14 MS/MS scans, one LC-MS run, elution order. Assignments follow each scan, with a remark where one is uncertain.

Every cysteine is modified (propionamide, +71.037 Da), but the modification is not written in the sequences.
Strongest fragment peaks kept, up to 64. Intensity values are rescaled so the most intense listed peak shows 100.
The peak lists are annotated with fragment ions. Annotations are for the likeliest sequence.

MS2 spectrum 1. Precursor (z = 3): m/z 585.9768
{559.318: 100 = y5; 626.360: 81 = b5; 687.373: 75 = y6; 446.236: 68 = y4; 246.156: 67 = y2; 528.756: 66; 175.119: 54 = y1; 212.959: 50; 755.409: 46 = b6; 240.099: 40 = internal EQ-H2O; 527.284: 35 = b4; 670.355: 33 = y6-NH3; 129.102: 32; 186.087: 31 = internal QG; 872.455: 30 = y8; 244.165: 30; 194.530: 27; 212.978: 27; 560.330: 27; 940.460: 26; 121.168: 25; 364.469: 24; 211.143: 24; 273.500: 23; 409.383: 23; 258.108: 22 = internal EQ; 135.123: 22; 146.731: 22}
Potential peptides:
1. LREQVEQGQQLAEAR as its M+1 isotope [99%]
Cleavages seen: 9 of 14; Protein: FYVE and coiled-coil domain autophagy adaptor 1 (FYCO1, A0AAA9SH98); Taxon: Bos taurus

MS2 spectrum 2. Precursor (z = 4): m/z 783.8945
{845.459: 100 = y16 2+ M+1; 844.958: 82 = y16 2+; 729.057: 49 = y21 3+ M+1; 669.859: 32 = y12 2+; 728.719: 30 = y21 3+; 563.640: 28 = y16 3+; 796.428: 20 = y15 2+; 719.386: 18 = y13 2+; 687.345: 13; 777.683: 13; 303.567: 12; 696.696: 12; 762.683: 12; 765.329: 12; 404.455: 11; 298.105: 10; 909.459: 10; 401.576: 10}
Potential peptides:
1. YGGNVGSQPSPPATEPGPVPSSPSREPPTKR as its M+2 isotope [55%]

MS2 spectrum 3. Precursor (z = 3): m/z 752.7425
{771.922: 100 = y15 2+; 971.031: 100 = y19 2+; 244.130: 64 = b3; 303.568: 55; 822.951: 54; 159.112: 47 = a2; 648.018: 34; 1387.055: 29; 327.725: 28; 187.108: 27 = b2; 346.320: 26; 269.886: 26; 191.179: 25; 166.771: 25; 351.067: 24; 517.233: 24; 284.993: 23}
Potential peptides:
1. SVGAPTVTPNPASGPSPPQKPLR as its M+1 isotope [60%]

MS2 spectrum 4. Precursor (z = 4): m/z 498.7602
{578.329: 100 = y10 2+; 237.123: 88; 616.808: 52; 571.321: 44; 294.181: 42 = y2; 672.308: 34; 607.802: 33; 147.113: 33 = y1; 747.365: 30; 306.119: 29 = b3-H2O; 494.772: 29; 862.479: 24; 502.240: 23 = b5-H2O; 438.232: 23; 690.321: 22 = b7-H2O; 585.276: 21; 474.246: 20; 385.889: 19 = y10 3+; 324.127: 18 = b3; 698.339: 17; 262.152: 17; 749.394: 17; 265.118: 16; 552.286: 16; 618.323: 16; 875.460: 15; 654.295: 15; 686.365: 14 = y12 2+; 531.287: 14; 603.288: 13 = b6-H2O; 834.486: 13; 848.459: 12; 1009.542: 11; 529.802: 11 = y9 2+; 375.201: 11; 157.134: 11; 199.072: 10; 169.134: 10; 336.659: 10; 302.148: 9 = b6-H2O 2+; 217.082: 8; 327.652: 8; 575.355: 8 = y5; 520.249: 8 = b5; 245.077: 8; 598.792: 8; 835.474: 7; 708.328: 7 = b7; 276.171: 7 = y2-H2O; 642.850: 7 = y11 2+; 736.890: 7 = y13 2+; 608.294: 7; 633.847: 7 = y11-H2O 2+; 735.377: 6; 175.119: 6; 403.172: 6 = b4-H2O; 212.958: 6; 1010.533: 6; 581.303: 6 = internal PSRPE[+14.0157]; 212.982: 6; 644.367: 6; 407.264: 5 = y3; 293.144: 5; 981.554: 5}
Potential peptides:
1. EGHPVTSEPSRPE[+14.0157]PAIFK [70%]
2. EGHPVTSE[+14.0157]PSRPEPAIFK [10%]
Positional isomers that this scan does not fully resolve.

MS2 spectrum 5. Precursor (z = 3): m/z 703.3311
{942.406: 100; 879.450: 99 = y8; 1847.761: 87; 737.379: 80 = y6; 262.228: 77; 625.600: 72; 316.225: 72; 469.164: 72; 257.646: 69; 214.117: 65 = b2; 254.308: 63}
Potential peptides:
1. VNAQAAAYEYM[+15.9949]AAYIENAK as its M+1 isotope [60%]

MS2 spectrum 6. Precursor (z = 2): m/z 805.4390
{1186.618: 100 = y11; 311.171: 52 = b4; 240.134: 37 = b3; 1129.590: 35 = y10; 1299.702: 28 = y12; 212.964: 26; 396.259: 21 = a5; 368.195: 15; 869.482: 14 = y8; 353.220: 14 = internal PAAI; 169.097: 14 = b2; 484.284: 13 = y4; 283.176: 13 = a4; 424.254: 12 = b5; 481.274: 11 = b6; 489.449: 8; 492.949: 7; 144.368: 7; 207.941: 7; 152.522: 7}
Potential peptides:
1. APAAIGPYSQAVLVD[-18.0106]R [35%]

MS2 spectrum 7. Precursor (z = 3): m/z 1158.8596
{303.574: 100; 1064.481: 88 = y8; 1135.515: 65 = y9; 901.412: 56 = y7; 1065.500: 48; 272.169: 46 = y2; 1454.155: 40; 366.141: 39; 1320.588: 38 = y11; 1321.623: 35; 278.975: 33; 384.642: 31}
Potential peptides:
1. DIPELPEREEGEGEESDLQNAAYSNWNQPR as its M+2 isotope [60%]

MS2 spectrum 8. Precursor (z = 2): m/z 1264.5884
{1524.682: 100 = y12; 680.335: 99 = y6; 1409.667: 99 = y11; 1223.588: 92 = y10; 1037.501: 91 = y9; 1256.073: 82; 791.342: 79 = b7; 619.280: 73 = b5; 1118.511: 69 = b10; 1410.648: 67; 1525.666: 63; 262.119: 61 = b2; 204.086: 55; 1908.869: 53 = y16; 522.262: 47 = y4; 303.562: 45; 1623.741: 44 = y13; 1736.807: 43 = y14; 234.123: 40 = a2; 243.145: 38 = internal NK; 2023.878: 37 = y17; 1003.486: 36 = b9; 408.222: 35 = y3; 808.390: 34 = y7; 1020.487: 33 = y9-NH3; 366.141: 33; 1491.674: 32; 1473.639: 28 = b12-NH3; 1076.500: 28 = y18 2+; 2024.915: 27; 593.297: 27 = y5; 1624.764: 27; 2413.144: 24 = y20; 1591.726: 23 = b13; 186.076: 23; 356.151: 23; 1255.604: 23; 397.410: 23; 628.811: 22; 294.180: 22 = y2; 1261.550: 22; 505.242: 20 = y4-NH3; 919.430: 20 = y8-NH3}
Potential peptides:
1. NFNKDGDLVDWWTQQSANNFK as its M+1 isotope [99%]
Cleavages seen: 18 of 20; Protein: Neprilysin (MME, E1BPL8); Taxon: Bos taurus

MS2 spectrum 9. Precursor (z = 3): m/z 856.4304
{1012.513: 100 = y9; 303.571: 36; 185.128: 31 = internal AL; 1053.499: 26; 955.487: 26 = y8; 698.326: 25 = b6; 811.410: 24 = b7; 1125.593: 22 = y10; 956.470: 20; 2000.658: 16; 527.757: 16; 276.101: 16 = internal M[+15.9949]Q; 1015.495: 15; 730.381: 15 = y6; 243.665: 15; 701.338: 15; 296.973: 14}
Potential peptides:
1. NLHDFALQNLM[+15.9949]QIGPQYSSVFK as its M+1 isotope [90%]
Cleavages seen: 6 of 21; Protein: HEAT repeat-containing protein 5A (HEATR5A, E1BGU0); Taxon: Bos taurus

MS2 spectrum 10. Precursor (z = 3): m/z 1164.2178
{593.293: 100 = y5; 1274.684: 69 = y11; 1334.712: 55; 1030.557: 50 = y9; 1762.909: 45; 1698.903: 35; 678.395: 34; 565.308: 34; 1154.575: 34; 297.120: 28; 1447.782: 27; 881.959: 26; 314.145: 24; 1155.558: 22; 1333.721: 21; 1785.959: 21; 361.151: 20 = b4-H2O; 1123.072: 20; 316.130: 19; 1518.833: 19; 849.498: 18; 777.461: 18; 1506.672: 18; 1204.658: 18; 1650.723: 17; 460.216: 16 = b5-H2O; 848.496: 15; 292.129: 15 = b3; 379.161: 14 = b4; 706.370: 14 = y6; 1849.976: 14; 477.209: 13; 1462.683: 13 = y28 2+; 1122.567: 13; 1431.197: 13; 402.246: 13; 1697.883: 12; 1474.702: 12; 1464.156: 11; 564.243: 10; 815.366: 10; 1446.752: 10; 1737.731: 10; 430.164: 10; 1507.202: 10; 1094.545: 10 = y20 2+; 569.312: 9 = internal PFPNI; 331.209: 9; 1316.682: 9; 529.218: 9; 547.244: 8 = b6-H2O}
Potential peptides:
1. SFGSVSPSSSGFSSPHSGSTM[+15.9949]SIPFPNIIPDFSK as its M+2 isotope [60%]

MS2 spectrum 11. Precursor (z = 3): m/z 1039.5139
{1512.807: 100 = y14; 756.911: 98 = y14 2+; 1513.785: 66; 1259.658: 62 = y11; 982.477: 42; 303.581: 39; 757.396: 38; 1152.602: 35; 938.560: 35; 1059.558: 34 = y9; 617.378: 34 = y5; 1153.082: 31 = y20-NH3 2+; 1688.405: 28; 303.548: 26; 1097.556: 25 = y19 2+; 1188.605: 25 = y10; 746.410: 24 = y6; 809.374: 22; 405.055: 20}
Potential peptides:
1. ATPTFNYQLYFQ[+0.9840]EPGVAEAELEKNLSR [50%]
2. ATPTFNYQLYFQEPGVAEAELEKNLSR as its M+1 isotope [15%]
3. ATPTFN[+0.9840]YQLYFQEPGVAEAELEKNLSR [15%]
The extra dalton could be deamidation or an isotope peak.
Protein: Epoxide hydrolase 2 (EPHX2, F6QS88); Taxon: Bos taurus

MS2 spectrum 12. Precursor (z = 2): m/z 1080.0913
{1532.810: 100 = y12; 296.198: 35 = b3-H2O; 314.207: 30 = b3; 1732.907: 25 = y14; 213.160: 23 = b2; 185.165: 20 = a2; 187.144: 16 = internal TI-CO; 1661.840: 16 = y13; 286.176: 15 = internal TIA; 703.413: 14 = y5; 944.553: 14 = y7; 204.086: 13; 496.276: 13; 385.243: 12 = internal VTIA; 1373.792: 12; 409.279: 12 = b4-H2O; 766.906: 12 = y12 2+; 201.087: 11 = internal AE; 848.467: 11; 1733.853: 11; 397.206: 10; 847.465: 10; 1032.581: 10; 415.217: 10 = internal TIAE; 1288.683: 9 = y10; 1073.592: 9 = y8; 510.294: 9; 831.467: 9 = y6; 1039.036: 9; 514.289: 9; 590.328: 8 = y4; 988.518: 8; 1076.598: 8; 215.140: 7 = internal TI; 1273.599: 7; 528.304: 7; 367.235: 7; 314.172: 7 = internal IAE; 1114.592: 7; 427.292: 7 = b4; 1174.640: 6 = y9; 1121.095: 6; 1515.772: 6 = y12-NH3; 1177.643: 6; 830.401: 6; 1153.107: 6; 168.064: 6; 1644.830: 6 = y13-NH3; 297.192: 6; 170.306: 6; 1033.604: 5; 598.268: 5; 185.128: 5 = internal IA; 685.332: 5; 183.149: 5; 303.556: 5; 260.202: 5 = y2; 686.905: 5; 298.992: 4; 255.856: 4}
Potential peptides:
1. IVTIAEPFNTELQLW[+15.9949]QIK [75%]

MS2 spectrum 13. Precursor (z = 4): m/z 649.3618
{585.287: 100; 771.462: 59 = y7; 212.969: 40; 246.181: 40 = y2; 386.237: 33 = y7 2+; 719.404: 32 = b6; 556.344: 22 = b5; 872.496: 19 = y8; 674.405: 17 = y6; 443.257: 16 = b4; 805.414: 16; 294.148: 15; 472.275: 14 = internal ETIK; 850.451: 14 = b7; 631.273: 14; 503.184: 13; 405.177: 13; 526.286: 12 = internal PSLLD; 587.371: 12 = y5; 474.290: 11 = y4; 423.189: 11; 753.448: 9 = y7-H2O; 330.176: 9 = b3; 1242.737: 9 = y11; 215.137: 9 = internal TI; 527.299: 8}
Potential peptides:
1. SKNILYMASETIKELTPSLLDVK as its M+1 isotope [99%]
Cleavages seen: 12 of 22

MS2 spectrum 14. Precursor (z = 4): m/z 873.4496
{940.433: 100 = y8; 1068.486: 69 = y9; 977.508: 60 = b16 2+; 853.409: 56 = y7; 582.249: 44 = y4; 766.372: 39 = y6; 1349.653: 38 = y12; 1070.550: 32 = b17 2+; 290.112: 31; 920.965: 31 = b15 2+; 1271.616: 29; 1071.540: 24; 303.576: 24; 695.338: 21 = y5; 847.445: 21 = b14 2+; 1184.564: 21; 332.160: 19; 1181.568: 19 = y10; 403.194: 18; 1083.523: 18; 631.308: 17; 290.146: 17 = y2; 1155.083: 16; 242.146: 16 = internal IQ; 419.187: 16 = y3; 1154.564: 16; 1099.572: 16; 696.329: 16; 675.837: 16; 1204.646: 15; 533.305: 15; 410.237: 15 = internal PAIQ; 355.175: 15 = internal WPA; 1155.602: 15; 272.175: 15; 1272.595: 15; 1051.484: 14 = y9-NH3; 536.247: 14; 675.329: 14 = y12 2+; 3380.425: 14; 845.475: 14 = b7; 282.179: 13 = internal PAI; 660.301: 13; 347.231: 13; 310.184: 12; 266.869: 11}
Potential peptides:
1. KVFIEDISKEFVEEFIWPAIQSSALYEDR as its M+2 isotope [99%]
Cleavages seen: 14 of 28; Protein: Argininosuccinate synthase (ASS1, P14568); Taxon: Bos taurus

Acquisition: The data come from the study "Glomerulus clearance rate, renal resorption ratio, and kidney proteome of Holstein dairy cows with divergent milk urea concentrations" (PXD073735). Organism(s): Bos taurus. Sample details: strain: German Holstein; material: kidney cortex and medulla; medium: total mixed ration, 15% crude protein. Digest: trypsin. Measured on Q Exactive HF.